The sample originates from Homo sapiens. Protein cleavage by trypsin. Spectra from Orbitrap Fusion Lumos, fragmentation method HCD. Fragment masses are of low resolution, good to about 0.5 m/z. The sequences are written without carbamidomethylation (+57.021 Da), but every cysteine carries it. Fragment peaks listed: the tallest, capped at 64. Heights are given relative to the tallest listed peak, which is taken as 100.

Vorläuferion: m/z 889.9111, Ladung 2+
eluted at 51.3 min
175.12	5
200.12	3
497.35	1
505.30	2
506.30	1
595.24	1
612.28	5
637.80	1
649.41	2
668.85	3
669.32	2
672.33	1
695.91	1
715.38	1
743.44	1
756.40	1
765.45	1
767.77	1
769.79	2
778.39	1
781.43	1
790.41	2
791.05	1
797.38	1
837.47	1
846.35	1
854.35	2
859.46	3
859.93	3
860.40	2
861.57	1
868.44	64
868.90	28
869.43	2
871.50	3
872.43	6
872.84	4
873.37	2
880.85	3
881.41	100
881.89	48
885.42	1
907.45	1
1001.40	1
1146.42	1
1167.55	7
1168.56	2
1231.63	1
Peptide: [+43.0058]-RPAEDMEEEQAFKR - high, 90%
Modifications: carbamylation on the N-terminus; Calculated monoisotopic mass: 1777.8053 Da; Precursor mass error: +1.3 ppm; Intensity explained: 26%; Cleavages seen: 6 of 13; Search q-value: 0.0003; Organism: Homo sapiens; Precursor neutral mass: 1777.808 Da; Residues the ladder does not order: P2-D5, M6-E7, Q10-K13
Fragment matches: 175.12 y1, 200.12 b1, 612.28 b5, 649.41 y5, 778.39 y6, 790.41 y13²⁺, 872.43 b7, 880.85 precursor-H2O²⁺, 881.89 precursor-NH3²⁺, 1001.40 b8, 1167.55 y9, 1168.56 y9 iso1